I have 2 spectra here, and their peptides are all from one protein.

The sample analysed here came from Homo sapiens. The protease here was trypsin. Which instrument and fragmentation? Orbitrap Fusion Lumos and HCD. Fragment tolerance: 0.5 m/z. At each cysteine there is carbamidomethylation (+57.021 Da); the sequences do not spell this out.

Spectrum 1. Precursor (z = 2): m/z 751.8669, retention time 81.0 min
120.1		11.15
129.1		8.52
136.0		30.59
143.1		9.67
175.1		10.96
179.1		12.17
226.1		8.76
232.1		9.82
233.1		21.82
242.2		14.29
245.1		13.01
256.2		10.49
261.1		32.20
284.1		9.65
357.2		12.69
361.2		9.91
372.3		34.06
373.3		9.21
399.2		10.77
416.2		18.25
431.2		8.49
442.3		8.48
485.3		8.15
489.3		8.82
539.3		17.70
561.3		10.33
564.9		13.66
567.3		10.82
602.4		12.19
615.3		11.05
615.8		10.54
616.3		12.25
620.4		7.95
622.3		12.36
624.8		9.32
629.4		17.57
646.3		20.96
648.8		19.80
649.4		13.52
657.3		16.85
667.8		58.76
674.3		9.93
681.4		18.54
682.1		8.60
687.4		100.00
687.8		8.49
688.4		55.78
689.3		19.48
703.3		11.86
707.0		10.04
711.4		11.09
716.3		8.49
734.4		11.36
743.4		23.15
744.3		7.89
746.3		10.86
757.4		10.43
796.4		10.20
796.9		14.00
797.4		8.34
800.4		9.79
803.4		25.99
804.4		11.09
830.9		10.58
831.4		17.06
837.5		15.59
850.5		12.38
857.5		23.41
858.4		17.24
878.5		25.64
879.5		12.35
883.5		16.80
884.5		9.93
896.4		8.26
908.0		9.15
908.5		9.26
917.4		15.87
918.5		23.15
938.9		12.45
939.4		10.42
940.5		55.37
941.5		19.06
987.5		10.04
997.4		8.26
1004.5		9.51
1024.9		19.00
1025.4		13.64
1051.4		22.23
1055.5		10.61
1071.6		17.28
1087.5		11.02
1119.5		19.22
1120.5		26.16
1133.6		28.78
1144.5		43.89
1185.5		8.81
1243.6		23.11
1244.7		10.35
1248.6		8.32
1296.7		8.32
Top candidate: [+43.0058]-VLQDM[+15.9949]GLPTGAEGR (confidence 85%)
Identified fragments: 175.1 = y(1), 232.1 = y(2), 361.2 = y(3), 489.3 = y(5), 687.4 = y(7), 800.4 = y(8), 857.5 = y(9), 1004.5 = y(10), 1119.5 = y(11), 143.1 = b(1), 256.2 = b(2), 646.3 = b(5), 703.3 = b(6), 1071.6 = b(10), 629.4 = b(5)-17, 896.4 = b(8)-17, 997.4 = b(9)-17

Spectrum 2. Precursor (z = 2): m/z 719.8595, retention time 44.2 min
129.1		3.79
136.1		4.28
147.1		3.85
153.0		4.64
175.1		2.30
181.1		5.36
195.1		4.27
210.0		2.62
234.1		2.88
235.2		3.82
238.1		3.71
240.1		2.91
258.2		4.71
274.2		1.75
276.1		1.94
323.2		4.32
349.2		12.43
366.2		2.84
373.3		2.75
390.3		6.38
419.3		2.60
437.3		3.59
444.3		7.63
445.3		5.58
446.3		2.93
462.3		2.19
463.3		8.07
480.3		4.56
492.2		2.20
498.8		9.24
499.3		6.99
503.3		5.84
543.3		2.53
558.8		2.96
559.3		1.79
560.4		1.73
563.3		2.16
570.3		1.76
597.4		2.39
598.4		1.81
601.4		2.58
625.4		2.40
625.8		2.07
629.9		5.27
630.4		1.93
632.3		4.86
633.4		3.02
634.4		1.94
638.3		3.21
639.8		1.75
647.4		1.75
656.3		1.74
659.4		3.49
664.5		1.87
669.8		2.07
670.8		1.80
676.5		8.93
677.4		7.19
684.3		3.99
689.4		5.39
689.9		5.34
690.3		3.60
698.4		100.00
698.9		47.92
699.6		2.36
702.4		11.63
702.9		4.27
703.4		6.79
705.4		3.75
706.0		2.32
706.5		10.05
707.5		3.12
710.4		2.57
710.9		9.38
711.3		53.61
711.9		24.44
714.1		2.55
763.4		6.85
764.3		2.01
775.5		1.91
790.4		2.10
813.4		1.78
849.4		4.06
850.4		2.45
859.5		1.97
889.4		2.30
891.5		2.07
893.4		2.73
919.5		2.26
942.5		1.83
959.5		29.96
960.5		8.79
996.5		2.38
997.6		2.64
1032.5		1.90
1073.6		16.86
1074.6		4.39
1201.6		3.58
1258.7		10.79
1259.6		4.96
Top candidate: [+43.0058]-HGKNPVMELNEK (confidence 90%)
Identified fragments: 147.1 = y(1), 390.3 = y(3), 503.3 = y(4), 632.3 = y(5), 763.4 = y(6), 959.5 = y(8), 1073.6 = y(9), 1201.6 = y(10), 1258.7 = y(11), 629.9 = y(11)^2, 181.1 = b(1), 238.1 = b(2), 366.2 = b(3), 480.3 = b(4), 676.5 = b(6), 129.1 = y(1)-18, 258.2 = y(2)-18, 349.2 = b(3)-17, 462.3 = b(4)-18, 463.3 = b(4)-17, 559.3 = b(5)-18, 659.4 = b(6)-17, 790.4 = b(7)-17, 919.5 = b(8)-17, 1032.5 = b(9)-17, 153.0 = a(1), 210.0 = a(2), 711.3 = precursor-18^2, 764.3 = y(6) iso1, 960.5 = y(8) iso1, 1074.6 = y(9) iso1, 1259.6 = y(11) iso1

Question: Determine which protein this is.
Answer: Interleukin enhancer-binding factor 3 (ILF3, Q12906).

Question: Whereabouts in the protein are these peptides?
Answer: VLQDMGLPTGAEGR (461-474), HGKNPVMELNEK (524-535).

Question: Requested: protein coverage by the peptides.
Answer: The covered part amounts to 26 of 894 residues (3%).